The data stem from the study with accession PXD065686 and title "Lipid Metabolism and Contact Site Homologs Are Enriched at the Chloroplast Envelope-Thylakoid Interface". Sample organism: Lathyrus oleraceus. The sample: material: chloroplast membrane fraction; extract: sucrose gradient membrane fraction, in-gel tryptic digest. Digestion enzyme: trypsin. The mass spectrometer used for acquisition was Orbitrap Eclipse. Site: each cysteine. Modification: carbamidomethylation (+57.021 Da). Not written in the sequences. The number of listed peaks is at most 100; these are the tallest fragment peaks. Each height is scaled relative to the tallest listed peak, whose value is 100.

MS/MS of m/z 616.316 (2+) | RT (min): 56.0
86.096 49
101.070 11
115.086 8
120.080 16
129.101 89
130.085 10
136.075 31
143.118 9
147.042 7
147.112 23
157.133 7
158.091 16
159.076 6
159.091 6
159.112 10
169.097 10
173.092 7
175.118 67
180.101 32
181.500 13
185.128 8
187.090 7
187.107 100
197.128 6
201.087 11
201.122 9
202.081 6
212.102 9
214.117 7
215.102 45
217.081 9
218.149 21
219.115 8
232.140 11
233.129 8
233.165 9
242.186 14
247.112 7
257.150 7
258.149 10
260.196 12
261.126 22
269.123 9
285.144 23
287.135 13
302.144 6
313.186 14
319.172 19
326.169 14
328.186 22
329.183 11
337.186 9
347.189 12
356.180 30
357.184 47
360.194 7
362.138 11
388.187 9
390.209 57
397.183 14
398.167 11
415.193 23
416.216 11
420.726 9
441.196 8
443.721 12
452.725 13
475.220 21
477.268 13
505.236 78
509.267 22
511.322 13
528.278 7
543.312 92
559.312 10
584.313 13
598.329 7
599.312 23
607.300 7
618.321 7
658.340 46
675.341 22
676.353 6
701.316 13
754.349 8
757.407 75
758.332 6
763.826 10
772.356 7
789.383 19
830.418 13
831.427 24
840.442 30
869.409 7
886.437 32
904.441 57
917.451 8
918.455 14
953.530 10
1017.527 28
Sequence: DVIM[Oxidation]VDPVEAK
How sure: 0.99
Chemical formula: C53H90N12O19S
Theoretical neutral mass: 1230.6166 Da
Cleavages seen: 8 of 10
Source protein: Uncharacterized protein (KIW84_040359, A0A9D4X7B5)
Species: Pisum sativum
Fragment assignments: 187.11: a2 | 543.31: y5 | 129.10: y1-H2O | 757.41: y7 | 904.44: y8 | 86.10: immonium L/I | 658.34: y6 | 215.10: b2 | 886.44: y8-H2O | 840.44: y8-CH4SO | 1017.53: y9 | 147.11: y1 | 509.27: y9 2+ | 328.19: b3 | 218.15: y2 | 475.22: b4 | 326.17: internal PVE | 584.31: p-CH4SO 2+ | 477.27: y9-CH4SO 2+ | 452.73: y8 2+ | 347.19: y3 | 443.72: y8-H2O 2+ | 329.18: y3-H2O | 362.14: internal M[Oxidation]VD | 130.09: y1-NH3 | 953.53: y9-CH4SO | 420.73: y8-CH4SO 2+ | 201.12: y2-NH3 | 441.20: internal DPVE | 360.19: internal VIM[Oxidation]